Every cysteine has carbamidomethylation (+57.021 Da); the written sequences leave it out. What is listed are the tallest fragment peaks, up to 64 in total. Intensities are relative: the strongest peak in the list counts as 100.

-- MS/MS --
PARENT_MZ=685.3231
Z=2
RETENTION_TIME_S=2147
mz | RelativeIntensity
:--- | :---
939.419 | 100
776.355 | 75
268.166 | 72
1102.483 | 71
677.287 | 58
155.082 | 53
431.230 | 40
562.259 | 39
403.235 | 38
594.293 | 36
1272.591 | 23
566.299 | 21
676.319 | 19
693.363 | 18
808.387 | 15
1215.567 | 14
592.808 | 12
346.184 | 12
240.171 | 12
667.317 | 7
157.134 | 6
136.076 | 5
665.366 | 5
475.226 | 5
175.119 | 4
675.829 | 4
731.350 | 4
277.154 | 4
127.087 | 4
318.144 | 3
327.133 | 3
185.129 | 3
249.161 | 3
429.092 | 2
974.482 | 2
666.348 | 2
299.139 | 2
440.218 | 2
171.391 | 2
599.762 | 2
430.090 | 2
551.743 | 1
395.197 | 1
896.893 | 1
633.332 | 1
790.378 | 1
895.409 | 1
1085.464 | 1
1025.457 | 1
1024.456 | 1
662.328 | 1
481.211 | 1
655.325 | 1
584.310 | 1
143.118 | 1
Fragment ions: 939.419 is y8, 776.355 is y7, 268.166 is b3, 1102.483 is y9, 677.287 is y6, 155.082 is b2, 431.230 is b4, 562.259 is y5, 403.235 is a4, 594.293 is b5, 1272.591 is y11, 566.299 is a5, 676.319 is precursor-H2O++, 693.363 is b6, 808.387 is b7, 1215.567 is y10, 346.184 is y3, 240.171 is a3, 136.076 is imm Y, 665.366 is a6, 475.226 is y4, 175.119 is y1, 277.154 is int(LY), 127.087 is a2, 327.133 is int(YY), 249.161 is int(LY-CO), 299.139 is int(YY-CO), 440.218 is int(LYY), 551.743 is y9++, 790.378 is b7-H2O, 1085.464 is y9-NH3, 1025.457 is b9 iso1, 1024.456 is b9
Match: PGLYYVDSEGNR, probability 99%
Chemical formula: C60H88N16O21; Error: +0.5 ppm; From protein: Proteasome subunit beta type-5 (PSMB5, P28074); Taxon: Homo sapiens

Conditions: Sample from Homo sapiens. Fragmentation mode: HCD.